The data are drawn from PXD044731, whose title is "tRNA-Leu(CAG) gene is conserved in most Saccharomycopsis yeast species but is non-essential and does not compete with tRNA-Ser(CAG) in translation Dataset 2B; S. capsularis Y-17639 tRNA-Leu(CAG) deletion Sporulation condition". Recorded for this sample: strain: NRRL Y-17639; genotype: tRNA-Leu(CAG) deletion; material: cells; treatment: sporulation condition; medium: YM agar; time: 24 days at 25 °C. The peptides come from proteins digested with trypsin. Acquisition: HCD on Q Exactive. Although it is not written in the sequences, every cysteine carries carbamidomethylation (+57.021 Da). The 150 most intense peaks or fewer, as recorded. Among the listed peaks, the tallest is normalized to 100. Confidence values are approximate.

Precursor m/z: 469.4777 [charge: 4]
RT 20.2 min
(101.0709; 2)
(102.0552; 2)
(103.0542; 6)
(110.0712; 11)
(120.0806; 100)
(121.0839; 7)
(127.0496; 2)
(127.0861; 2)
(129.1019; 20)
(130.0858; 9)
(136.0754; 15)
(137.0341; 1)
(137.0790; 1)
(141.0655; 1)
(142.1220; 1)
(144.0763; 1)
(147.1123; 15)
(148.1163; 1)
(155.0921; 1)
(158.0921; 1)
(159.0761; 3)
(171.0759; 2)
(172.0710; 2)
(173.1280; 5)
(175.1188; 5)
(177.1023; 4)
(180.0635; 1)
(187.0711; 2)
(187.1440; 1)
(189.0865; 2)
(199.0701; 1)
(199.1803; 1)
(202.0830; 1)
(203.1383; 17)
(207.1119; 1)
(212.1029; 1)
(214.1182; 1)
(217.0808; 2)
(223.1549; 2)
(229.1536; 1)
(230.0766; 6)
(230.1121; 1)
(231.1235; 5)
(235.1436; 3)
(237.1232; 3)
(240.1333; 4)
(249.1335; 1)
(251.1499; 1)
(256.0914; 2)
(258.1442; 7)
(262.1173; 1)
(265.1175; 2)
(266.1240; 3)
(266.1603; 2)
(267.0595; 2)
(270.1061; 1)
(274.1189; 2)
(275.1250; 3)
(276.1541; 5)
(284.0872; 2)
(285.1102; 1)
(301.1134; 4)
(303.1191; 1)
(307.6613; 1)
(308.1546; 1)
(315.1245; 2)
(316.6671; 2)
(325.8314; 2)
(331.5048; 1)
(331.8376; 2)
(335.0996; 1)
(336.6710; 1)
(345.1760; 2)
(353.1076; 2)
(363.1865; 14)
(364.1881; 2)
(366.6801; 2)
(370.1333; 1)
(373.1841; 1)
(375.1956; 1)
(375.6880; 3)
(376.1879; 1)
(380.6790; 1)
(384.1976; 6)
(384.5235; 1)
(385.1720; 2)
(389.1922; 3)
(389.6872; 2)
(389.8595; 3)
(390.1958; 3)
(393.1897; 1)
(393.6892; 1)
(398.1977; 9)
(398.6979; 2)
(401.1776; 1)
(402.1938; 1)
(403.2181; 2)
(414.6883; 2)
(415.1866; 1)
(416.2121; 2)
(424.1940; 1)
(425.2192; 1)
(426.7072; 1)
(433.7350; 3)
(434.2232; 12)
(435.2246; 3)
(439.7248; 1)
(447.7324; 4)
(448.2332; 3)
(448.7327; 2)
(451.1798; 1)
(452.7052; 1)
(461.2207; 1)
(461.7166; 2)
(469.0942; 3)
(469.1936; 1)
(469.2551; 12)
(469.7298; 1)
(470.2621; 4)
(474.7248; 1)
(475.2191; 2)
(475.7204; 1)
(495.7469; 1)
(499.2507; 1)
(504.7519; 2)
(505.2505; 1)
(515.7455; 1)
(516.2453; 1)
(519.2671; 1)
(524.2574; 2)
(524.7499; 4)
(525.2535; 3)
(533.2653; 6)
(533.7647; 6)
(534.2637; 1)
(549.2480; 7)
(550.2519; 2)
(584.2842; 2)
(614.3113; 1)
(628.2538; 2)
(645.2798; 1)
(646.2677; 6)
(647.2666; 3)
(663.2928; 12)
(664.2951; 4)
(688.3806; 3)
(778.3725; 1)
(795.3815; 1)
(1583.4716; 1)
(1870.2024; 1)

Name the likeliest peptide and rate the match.
KHHQTYVNGFNDASEK (0.90)

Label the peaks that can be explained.
147.1123: y1; 276.1541: y2; 363.1865: y3; 434.2232: y4; 549.2480: y5; 275.1250: y5(2+); 663.2928: y6; 266.1603: b2; 403.2181: b3; 316.6671: b5(2+); 795.3815: b6; 398.1977: b6(2+); 447.7324: b7(2+); 504.7519: b8(2+); 533.2653: b9(2+); 129.1019: y1-H2O; 130.0858: y1-NH3; 258.1442: y2-H2O; 345.1760: y3-H2O; 416.2121: y4-H2O; 266.1240: y5-H2O(2+); 645.2798: y6-H2O; 646.2677: y6-NH3; 249.1335: b2-NH3; 614.3113: b5-H2O; 307.6613: b5-H2O(2+); 308.1546: b5-NH3(2+); 389.1922: b6-H2O(2+); 389.6872: b6-NH3(2+); 495.7469: b8-H2O(2+); 524.2574: b9-H2O(2+); 524.7499: b9-NH3(2+); 141.0655: int AS-H2O; 144.0763: int NG-CO; 159.0761: int AS; 172.0710: int NG; 187.0711: int DA; 189.0865: int SE-CO; 199.0701: int SE-H2O; 202.0830: int ND-CO; 212.1029: int QT-H2O; 214.1182: int VN; 217.0808: int SE; 230.0766: int ND; 230.1121: int QT; 237.1232: int TY-CO; 262.1173: int FN; 265.1175: int TY; 301.1134: int NDA; 364.1881: int TYV; 101.0709: immonium Q; 102.0552: immonium E; 110.0712: immonium H; 120.0806: immonium F; 136.0754: immonium Y; 121.0839: immonium F+i; 137.0790: immonium Y+i; 148.1163: y1+i; 398.6979: b6(2+)+i; 435.2246: y4+i; 448.2332: b7(2+)+i; 448.7327: b7(2+)+2i; 505.2505: b8(2+)+i; 525.2535: b9-NH3(2+)+i; 533.7647: b9(2+)+i; 534.2637: b9(2+)+2i; 550.2519: y5+i; 647.2666: y6-NH3+i; 664.2951: y6+i